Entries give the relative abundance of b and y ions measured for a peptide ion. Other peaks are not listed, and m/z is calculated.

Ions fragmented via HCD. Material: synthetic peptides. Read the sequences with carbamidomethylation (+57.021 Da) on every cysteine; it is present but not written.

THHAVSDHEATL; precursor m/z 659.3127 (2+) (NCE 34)
233.150:10 <y2>
239.114:100 <b2>
376.173:25 <b3>
443.202:29 <b8 2+>
507.723:54 <b9 2+>
543.242:29 <b10 2+>
593.765:9 <b11 2+>
748.337:20 <b7>
942.453:11 <y9>
1079.512:36 <y10>

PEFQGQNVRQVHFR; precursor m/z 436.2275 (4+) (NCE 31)
175.119:18 <y1>
227.103:29 <b2>
230.127:6 <y3 2+>
322.187:21 <y2>
374.171:8 <b3>
414.227:5 <y10 3+>
421.741:13 <y6 2+>
456.913:2 <y11 3+>
459.246:15 <y3>
471.275:11 <y7 2+>
474.241:4 <b12 3+>
502.230:4 <b4>
505.936:7 <y12 3+>
528.297:42 <y8 2+>
558.315:4 <y4>
559.251:3 <b5>
592.326:11 <y9 2+>
620.837:100 <y10 2+>
684.866:44 <y11 2+>
686.373:6 <y5>
758.400:4 <y12 2+>

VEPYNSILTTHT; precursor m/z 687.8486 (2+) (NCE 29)
120.066:1 <y1>
229.118:23 <b2>
257.124:8 <y2>
326.171:1 <b3>
358.172:5 <y3>
459.220:13 <y4>
525.267:1 <y9 2+>
572.304:17 <y5>
573.793:100 <y10 2+>
603.277:1 <b5>
638.314:1 <y11 2+>
685.388:7 <y6>
772.420:11 <y7>
886.463:23 <y8>
1049.526:10 <y9>
1146.579:27 <y10>